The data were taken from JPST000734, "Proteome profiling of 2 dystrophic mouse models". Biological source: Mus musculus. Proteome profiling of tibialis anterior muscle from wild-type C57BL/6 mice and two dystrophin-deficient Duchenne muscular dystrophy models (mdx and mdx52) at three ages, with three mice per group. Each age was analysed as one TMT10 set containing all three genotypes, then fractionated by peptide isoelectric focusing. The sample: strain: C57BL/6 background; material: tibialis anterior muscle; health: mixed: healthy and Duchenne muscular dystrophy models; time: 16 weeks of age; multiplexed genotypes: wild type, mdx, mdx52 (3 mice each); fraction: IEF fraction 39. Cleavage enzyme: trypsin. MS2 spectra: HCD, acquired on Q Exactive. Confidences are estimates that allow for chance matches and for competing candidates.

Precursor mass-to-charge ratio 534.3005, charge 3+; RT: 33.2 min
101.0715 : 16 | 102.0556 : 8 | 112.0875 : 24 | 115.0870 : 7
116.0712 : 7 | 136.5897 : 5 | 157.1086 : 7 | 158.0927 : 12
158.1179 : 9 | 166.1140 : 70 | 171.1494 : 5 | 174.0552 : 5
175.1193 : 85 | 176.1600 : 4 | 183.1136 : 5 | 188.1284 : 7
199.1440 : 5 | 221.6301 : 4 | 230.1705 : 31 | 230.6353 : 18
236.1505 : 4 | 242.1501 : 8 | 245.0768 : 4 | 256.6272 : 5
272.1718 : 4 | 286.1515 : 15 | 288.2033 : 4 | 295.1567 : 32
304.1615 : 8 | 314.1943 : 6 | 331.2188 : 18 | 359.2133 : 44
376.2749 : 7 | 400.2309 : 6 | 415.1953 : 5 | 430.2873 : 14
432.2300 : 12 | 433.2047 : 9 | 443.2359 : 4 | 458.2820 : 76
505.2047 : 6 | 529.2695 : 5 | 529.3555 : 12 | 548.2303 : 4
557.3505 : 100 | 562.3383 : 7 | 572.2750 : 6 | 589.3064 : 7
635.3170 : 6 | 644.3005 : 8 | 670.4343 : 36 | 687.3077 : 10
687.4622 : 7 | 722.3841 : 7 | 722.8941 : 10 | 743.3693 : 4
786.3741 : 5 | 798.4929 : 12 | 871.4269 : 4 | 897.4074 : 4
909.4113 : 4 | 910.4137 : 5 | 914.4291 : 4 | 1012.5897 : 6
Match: (+229.16)-EVVLQVDEERR
Confidence: firm
Calculated mass: 1599.8783 Da
Mass error: +0.8 ppm
Share of listed intensity explained: 79%
Backbone bonds with an ion: 9 of 10
Residues the ladder does not order: V6-D7
Annotation:
- 175.1193: y1
- 331.2188: y2
- 166.1140: y2(2+)
- 230.6353: y3(2+)
- 589.3064: y4
- 295.1567: y4(2+)
- 359.2133: b1
- 458.2820: b2
- 557.3505: b3
- 670.4343: b4
- 798.4929: b5
- 1012.5897: b7
- 157.1086: y1-18
- 158.0927: y1-17
- 314.1943: y2-17
- 443.2359: y3-17
- 221.6301: y3-18(2+)
- 572.2750: y4-17
- 286.1515: y4-18(2+)
- 687.3077: y5-17
- 786.3741: y6-17
- 914.4291: y7-17
- 430.2873: a2
- 529.3555: a3
- 171.1494: internal VV-28
- 199.1440: internal VV
- 242.1501: internal LQ
- 245.0768: internal DE
- 415.1953: internal EER
- 101.0715: Q immonium
- 102.0556: E immonium
- 112.0875: R-17 immonium
- 230.1705: tag ion